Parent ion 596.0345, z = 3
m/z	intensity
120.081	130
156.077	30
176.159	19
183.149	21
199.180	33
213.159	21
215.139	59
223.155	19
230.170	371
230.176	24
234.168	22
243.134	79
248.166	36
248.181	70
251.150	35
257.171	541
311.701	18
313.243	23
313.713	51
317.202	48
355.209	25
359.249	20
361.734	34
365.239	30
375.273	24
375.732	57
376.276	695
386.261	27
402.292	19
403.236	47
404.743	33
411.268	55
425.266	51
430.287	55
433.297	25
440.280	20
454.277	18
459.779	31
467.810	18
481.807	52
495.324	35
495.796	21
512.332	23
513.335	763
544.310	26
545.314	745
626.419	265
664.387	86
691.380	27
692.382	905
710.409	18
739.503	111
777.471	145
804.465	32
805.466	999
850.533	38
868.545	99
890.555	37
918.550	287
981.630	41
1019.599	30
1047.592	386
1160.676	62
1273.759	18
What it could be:
1. (tmt)-SLDFLIELLHK(tmt), probability 99%
Elemental formula: C79[13C]8H142N16[15N]2O21
Explained intensity: 88%
Cleavages seen: 10 of 10
Precursor neutral mass: 1785.082 Da
Explained peaks:
120.081	130	F immonium
156.077	30	?
176.159	19	?
183.149	21	?
199.180	33	?
213.159	21	?
215.139	59	internal-IE-CO
223.155	19	internal-LH-CO
230.170	371	intact tag
230.176	24	?
234.168	22	?
243.134	79	internal-IE
248.166	36	?
248.181	70	?
251.150	35	internal-LH
257.171	541	y2^2+
311.701	18	?
313.243	23	?
313.713	51	y3^2+
317.202	48	b1
355.209	25	?
359.249	20	y1-NH3
361.734	34	?
365.239	30	?
375.273	24	?
375.732	57	?
376.276	695	y1
386.261	27	?
402.292	19	a2
403.236	47	?
404.743	33	?
411.268	55	?
425.266	51	?
430.287	55	b2
433.297	25	?
440.280	20	?
454.277	18	?
459.779	31	?
467.810	18	?
481.807	52	?
495.324	35	y2-H2O
495.796	21	?
512.332	23	?
513.335	763	y2
544.310	26	?
545.314	745	b3
626.419	265	y3
664.387	86	a4
691.380	27	?
692.382	905	b4
710.409	18	?
739.503	111	y4
777.471	145	a5
804.465	32	?
805.466	999	b5
850.533	38	y5-H2O
868.545	99	y5
890.555	37	a6
918.550	287	b6
981.630	41	y6
1019.599	30	a7
1047.592	386	b7
1160.676	62	b8
1273.759	18	b9

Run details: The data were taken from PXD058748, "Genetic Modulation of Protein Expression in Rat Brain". The specimen is from Rattus norvegicus. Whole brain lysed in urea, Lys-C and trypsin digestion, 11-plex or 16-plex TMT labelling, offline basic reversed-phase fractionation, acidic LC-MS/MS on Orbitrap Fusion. Sample details: material: whole brain. Cleavage enzyme: trypsin. Fragmentation: HCD; instrument: Orbitrap Fusion.